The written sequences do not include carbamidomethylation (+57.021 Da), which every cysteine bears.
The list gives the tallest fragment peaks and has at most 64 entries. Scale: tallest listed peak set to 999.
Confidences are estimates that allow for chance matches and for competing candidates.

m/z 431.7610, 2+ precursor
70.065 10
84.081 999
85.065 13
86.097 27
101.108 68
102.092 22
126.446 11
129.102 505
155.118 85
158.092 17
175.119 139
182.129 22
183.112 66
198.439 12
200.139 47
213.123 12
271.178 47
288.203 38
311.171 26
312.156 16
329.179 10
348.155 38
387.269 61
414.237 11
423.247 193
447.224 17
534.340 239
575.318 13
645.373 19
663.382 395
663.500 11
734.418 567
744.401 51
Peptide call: KAEFVLR (confident)
Mods: none
Calculated mass: 861.5072 Da
Mass error: +0.2 ppm
Share of listed intensity explained: 80%
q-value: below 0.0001
Protein: Alpha-mannosidase (SMACR_00353, A0A8S8ZHH8)
Location: 573-579
Protein's organism: Sordaria macrospora
Precursor neutral mass: 861.507 Da
Annotated peaks: 84.081 imm K-NH3, 734.418 y6, 663.382 y5, 534.340 y4, 423.247 p-NH3++, 175.119 y1, 101.108 a1, 183.112 b2-NH3, 387.269 y3, 271.178 y2-NH3, 200.139 b2, 348.155 AEF internal, 288.203 y2, 86.097 imm L/I, 311.171 b3-H2O, 182.129 b2-H2O, 645.373 y5-H2O, 158.092 y1-NH3, 447.224 AEFV internal, 312.156 b3-NH3, 575.318 b5, 329.179 b3

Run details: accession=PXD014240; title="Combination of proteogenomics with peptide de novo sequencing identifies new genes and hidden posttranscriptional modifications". This sample is of Sordaria macrospora origin. Recorded for this sample: strain: R19027 (wild type); genotype: wild type; genome: PRJNA391581; material: mycelium; time: 7 days; medium: BMM liquid medium; method: trypsin digestion, pH 8. For digestion, trypsin was used.